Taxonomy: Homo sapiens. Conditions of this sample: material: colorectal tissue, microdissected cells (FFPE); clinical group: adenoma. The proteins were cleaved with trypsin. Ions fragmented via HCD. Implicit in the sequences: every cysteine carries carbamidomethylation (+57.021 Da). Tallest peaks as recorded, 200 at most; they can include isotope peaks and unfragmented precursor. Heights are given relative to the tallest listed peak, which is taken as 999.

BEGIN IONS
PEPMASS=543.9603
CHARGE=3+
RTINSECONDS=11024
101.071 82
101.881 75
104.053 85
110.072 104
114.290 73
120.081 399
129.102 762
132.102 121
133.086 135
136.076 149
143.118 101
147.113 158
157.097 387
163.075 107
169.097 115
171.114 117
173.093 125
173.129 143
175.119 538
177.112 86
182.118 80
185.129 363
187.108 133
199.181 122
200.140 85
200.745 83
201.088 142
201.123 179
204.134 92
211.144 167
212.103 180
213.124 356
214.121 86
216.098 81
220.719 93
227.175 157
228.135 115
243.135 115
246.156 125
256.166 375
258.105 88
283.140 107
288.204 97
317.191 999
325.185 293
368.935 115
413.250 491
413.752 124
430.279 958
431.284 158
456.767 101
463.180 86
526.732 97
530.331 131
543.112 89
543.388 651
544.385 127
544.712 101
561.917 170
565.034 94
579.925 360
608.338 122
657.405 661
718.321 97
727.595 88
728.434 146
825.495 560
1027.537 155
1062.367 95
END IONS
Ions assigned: 175.119 y1 | 246.156 y2 | 317.191 y3 | 430.279 y4 | 657.405 y6 | 728.434 y7 | 825.495 y8 | 413.250 y8++ | 456.767 y9++ | 157.097 b2 | 256.166 b3 | 129.102 a2 | 143.118 internal VA-CO | 169.097 internal PA | 171.114 internal VA | 173.093 internal AE-CO | 185.129 internal IA | 199.181 internal LI-CO | 200.140 internal NL-CO | 201.088 internal AE | 227.175 internal LI | 228.135 internal NL | 283.140 internal PAN | 463.180 internal AEFD | 120.081 Imm-F | 413.752 y8++ 13C | 431.284 y4 13C
Proposed peptide: GVVAEFDSPANLIAAR [firm, 99%]
Modifications: none
Mass error: +4.2 ppm
Protein match: ATP-binding cassette sub-family C member 3 (ABCC3, O15438)
Protein positions: 1499-1514
Taxon: Homo sapiens